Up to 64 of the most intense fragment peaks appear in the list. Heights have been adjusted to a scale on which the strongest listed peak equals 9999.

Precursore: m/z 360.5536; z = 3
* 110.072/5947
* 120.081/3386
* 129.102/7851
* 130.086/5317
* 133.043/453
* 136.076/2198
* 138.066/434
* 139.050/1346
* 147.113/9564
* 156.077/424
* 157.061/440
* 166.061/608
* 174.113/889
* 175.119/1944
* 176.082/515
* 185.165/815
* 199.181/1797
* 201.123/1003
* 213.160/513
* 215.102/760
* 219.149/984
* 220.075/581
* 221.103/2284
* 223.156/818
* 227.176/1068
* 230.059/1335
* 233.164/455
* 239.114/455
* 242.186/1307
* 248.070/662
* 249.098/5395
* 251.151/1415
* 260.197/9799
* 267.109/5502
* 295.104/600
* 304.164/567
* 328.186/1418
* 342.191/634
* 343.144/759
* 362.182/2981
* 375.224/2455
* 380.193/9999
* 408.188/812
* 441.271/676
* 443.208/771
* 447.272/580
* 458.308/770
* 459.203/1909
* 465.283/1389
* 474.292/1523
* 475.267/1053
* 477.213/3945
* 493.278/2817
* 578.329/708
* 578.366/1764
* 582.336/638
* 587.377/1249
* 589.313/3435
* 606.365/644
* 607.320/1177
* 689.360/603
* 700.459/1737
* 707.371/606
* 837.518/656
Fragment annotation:
- 147.113: y1
- 260.197: y2
- 375.224: y3
- 474.292: y4
- 587.377: y5
- 700.459: y6
- 837.518: y7
- 380.193: b3
- 493.278: b4
- 606.365: b5
- 129.102: y1-H2O
- 130.086: y1-NH3
- 242.186: y2-H2O
- 362.182: b3-H2O
- 475.267: b4-H2O
- 465.283: a4
- 578.366: a5
- 185.165: IV-CO internal
- 199.181: LI-CO internal
- 213.160: IV internal
- 215.102: VD internal
- 223.156: HL-CO internal
- 227.176: LI internal
- 239.114: EH-CO internal
- 249.098: EH-H2O internal
- 251.151: HL internal
- 267.109: EH internal
- 328.186: IVD internal
- 441.271: LIVD internal
- 110.072: immonium H
Best match: IEHLIVDLK
ID confidence: 99%
Modified residues: none
Elemental formula: C50H86N12O14
Monoisotopic mass: 1078.6386 Da
Mass error: +0.3 ppm
Share of listed intensity explained: 70%
Measured neutral mass: 1078.639 Da

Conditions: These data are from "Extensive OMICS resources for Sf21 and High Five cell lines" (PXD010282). The study covers Spodoptera frugiperda and Trichoplusia ni. Proteolysis: trypsin. These are deconvoluted peaks, so an ion of higher charge, the precursor included, can appear at its 1+ m/z.